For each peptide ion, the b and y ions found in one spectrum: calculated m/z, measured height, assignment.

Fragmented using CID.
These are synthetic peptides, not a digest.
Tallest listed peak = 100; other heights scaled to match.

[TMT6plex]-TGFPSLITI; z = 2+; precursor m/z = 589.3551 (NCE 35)
233.150 39 y2
346.234 4 y3
459.318 2 y4
535.308 13 b3
643.403 13 y6
719.393 2 b5
832.477 26 b6
945.561 100 b7

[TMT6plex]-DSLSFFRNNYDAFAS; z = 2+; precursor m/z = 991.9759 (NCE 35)
345.197 6 b1
432.229 3 b2
510.219 2 y5
541.795 3 b7++
545.313 4 b3
598.817 2 b8++
602.773 3 y10++
632.345 5 b4
655.838 2 b9++
676.307 3 y11++
719.823 2 y12++
737.370 4 b10++
779.414 8 b5
787.326 5 y7
794.883 100 b11++
830.402 28 b12++
901.369 2 y8
903.936 20 b13++
926.482 10 b6
939.455 60 b14++
1082.583 4 b7
1196.626 2 b8
1204.538 3 y10
1438.639 1 y12
1638.755 5 y14

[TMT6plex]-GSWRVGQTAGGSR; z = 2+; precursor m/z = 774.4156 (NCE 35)
287.192 12 b1
367.183 4 y8++
374.224 16 b2
376.194 12 y4
447.231 20 y5
494.768 8 y10++
500.780 8 b7++
548.279 16 y6
551.304 8 b8++
560.303 20 b3
586.822 12 b9++
587.807 20 y11++
615.333 16 b10++
631.323 16 y12++
643.844 16 b11++
676.337 8 y7
687.360 100 b12++
716.404 44 b4
733.359 68 y8
815.473 12 b5
832.427 68 y9
872.494 12 b6
988.528 4 y10
1000.553 12 b7
1101.600 8 b8
1172.637 8 b9
1174.608 4 y11
1229.659 8 b10
1286.680 8 b11
1373.712 64 b12

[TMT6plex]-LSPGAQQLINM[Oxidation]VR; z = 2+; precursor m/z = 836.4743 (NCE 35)
343.254 63 b1
430.286 100 b2
535.266 16 y4
584.361 16 b4
621.835 11 y11++
648.350 11 y5
655.398 16 b5
665.351 11 y12++
761.434 32 y6
783.456 26 b6
889.492 11 y7
911.515 16 b7
1017.551 11 y8
1024.599 21 b8
1137.683 32 b9
1145.609 5 y10
1242.662 74 y11
1251.726 5 b10
1329.694 47 y12
1497.830 5 b12